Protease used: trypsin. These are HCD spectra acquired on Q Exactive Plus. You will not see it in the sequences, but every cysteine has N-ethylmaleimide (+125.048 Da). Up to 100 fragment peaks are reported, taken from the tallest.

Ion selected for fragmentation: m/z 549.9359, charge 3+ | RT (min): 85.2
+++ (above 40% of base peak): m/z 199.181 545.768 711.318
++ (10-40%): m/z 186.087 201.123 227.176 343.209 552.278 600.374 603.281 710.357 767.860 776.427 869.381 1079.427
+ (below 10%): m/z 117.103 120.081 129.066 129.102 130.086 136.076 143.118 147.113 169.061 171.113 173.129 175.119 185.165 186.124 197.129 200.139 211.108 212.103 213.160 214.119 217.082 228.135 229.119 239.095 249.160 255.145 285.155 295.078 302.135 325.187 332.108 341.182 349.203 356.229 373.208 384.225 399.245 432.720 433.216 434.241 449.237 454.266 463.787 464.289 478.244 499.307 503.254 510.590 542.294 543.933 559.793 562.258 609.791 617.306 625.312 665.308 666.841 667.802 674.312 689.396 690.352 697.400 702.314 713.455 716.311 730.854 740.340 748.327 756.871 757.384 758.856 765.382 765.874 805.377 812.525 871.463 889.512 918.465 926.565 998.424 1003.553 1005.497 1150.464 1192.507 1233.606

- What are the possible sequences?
  LLSEDPERYSDAPR
Conf.: very strong, 99%

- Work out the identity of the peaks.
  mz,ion
136.076,immonium Y
173.129,internal LS-CO
175.119,y1
199.181,a2
201.123,internal LS
217.082,internal SE
227.176,b2
255.145,y2-NH3
332.108,internal SED
343.209,y3
432.720,y7 2+
543.933,precursor-H2O 3+
545.768,y9 2+
552.278,b9 2+
603.281,y10 2+
667.802,y11 2+
702.314,y12-H2O 2+
711.318,y12 2+
748.327,internal PERYSD
758.856,y13-H2O 2+
767.860,y13 2+

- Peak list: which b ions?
  b2 and b9.

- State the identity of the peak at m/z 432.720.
  You are looking at y7 2+ at m/z 432.720, which corresponds to the last 7 residues (RYSDAPR), charge 2+.